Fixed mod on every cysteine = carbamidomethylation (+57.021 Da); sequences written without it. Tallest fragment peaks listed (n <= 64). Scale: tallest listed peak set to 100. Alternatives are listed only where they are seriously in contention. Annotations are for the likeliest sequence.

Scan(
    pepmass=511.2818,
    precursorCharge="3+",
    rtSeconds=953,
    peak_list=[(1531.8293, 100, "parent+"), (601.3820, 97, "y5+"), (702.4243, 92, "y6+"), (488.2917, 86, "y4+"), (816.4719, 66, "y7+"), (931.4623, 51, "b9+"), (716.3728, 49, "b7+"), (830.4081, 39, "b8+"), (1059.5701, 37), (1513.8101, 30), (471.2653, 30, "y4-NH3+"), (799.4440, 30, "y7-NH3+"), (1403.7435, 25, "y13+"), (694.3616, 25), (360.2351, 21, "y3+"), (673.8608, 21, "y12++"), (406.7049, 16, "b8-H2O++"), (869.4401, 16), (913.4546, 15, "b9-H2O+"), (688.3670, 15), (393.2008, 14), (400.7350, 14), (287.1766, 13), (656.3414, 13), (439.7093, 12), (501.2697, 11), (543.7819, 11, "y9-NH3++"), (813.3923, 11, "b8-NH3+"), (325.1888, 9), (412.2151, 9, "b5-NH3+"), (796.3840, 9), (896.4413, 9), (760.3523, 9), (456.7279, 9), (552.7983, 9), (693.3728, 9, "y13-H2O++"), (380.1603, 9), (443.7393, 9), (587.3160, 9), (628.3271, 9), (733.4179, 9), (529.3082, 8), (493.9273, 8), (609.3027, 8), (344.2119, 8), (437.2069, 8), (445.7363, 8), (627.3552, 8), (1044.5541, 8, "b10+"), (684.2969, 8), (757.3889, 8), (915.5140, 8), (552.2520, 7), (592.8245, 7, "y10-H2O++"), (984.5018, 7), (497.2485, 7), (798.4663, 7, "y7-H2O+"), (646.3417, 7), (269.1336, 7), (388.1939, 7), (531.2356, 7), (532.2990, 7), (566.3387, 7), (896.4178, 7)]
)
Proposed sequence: KGSGVTWNTLQGKR (prob. 0.99)
Chemical formula: C66H110N22O20 | Precursor mass error: -2.0 ppm | Matched intensity: 64% | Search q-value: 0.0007 | Stretches of unproven order: S3-W7, G12-R14

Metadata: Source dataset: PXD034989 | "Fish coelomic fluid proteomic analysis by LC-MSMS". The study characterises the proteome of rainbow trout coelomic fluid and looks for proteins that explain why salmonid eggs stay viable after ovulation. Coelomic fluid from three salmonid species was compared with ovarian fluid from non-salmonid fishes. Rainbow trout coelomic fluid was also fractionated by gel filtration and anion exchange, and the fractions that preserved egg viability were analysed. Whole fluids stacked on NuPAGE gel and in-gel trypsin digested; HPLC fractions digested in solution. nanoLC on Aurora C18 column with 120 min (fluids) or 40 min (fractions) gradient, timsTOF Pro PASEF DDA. Sample conditions: organism: Oncorhynchus mykiss. Digest: trypsin. The spectra were recorded on timsTOF Pro.